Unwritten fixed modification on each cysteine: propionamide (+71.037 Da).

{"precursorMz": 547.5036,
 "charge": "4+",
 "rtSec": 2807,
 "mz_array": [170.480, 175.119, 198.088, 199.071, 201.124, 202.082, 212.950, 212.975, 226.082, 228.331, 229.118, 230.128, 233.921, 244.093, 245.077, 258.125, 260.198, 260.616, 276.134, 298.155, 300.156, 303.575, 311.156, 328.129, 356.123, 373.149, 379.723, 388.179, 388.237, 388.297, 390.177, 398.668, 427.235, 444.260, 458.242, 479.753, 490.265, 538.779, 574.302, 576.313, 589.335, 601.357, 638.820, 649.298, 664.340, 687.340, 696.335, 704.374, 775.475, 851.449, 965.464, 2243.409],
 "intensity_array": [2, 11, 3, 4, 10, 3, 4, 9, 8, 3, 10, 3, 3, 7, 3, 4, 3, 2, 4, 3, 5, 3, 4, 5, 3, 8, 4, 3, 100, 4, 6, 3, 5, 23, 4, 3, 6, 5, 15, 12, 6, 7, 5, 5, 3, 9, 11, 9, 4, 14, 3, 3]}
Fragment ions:
m/z 175.119: y1+ +R
m/z 775.475: y6+
m/z 388.237: y6++
m/z 538.779: y9++ +ADD
m/z 574.302: y10++ +A
m/z 638.820: y11++ +E
m/z 696.335: y12++ +D
m/z 229.118: b2+ +VE
m/z 300.156: b3+ +A
m/z 649.298: b5+ +WY
m/z 379.723: y6-NH3++
m/z 687.340: y12-H2O++
m/z 201.124: a2+
m/z 230.128: AW-CO internal
m/z 245.077: DE internal
m/z 258.125: AW internal
m/z 601.357: PRLPH internal
Rank 1: VEAWYM[+15.9949]DEAADDPRLPHR
Confidence: 0.99
Monoisotopic mass: 2185.9851 Da | Cleavages seen: 9 of 17 | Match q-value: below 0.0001 | Neutral mass: 2185.985 Da | Order not shown by the fragments: V1-E2, W4-Y5, A10-D12, P13-H17

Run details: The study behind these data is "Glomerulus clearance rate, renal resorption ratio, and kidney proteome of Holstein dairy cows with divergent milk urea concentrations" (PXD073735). The specimen is from Bos taurus. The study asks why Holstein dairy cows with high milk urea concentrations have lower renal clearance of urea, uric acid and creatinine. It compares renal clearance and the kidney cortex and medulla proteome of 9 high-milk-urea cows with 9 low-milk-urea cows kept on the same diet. Recorded for this sample: strain: German Holstein; material: kidney cortex and medulla; medium: total mixed ration, 15% crude protein. The proteins were cleaved with trypsin. The measurements were made on Q Exactive HF.